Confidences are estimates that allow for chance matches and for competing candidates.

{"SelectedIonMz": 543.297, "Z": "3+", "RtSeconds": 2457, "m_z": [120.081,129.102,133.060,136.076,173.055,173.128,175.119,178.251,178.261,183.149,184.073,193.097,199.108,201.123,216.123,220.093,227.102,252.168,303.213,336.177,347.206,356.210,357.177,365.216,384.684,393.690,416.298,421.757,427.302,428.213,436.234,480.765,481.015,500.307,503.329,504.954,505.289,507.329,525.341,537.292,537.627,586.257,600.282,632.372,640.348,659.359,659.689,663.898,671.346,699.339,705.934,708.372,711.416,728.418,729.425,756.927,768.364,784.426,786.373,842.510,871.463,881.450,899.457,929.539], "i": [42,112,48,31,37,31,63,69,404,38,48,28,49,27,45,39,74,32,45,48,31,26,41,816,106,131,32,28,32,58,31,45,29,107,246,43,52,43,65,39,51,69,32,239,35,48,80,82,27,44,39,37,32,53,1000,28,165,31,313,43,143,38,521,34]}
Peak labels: 175.119 = y1+; 303.213 = y2+; 416.298 = y3+; 503.329 = y4+; 252.168 = y4++; 632.372 = y5+; 729.425 = y6+; 365.216 = y6++; 842.510 = y7+; 421.757 = y7++; 929.539 = y8+; 663.898 = y11++; 728.418 = y12++; 756.927 = y13++; 504.954 = y13+++; 173.055 = b2+; 586.257 = b5+; 699.339 = b6+; 786.373 = b7+; 393.690 = b7++; 899.457 = b8+; 711.416 = y6-H2O+; 356.210 = y6-H2O++; 768.364 = b7-H2O+; 384.684 = b7-H2O++; 881.450 = b8-H2O+; 671.346 = a6+; 871.463 = a8+; 537.292 = precursor-H2O+++; 173.128 = int. IS-CO; 199.108 = int. PE-CO; 201.123 = int. IS; 227.102 = int. PE; 505.289 = y13+++ isotope; 537.627 = precursor-H2O+++ isotope
Proposed peptides:
#1 DGEQRISLPESLKR - 99%
Modified residues: none
Formula: C68H118N22O24
Calculated monoisotopic mass: 1626.8689 Da
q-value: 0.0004
Species: Homo sapiens
Neutral mass: 1626.869 Da

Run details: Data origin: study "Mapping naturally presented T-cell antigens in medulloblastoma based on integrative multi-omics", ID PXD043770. Sampled organism(s): Homo sapiens. Sample conditions: material: brain tumor tissue; clinical group: medulloblastoma; extract: HLA class II immunoprecipitation (Tü39 and L243). There was no protease digestion in this experiment. Tandem mass spectra were obtained on Orbitrap Fusion Lumos by means of HCD fragmentation.